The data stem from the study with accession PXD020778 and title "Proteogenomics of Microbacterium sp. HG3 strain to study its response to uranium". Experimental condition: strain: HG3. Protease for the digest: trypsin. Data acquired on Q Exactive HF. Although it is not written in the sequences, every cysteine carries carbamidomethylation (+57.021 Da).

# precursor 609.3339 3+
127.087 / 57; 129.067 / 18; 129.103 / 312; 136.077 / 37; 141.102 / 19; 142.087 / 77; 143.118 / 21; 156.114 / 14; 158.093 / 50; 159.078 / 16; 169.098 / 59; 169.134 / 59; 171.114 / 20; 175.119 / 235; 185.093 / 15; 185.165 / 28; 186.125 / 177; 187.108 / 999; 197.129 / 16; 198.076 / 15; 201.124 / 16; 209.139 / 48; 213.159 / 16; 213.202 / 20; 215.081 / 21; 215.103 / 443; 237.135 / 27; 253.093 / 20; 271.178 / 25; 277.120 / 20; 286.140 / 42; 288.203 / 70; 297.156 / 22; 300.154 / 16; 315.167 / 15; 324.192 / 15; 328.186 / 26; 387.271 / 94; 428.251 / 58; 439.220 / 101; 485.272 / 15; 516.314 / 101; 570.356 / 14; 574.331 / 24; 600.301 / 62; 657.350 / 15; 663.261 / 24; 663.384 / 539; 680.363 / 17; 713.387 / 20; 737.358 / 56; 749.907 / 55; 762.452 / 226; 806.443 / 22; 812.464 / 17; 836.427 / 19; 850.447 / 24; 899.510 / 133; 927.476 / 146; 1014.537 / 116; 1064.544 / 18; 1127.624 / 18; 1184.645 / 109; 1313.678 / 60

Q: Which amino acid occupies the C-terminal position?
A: Residue: arginine (R).

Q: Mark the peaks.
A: 187.108 (a2), 663.384 (y5), 215.103 (b2), 175.119 (y1), 762.452 (y6), 186.125 (internal-GK), 927.476 (b9), 899.510 (y7), 1014.537 (y8), 1184.645 (y10), 516.314 (y4), 387.271 (y3), 288.203 (y2), 1313.678 (y11), 428.251 (internal-IGKE), 749.907 (y13(2+)), 158.093 (y1-NH3), 209.139 (internal-HV-CO), 286.140 (internal-GLD), 185.165 (internal-VI-CO), 237.135 (internal-HV), 328.186 (b3), 271.178 (y2-NH3), 297.156 (internal-GKE-H2O), 806.443 (y14(2+)), 143.118 (internal-IG-CO), 171.114 (internal-IG), 277.120 (internal-FE), 253.093 (internal-DH), 1127.624 (y9), 1064.544 (b10), 213.159 (internal-VI), 300.154 (internal-EGL), 315.167 (internal-GKE), 657.350 (y11(2+))

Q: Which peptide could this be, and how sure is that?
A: DVIGKEGLDHVFEVLR (prob. 99%)

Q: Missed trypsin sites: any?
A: The count is 1, after K5.

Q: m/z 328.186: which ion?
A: The identity of the m/z 328.186 peak is b3: the first 3 residues (DVI), charge 1+.

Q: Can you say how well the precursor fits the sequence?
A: The calculated m/z is 609.3317, so the error is +3.5 ppm.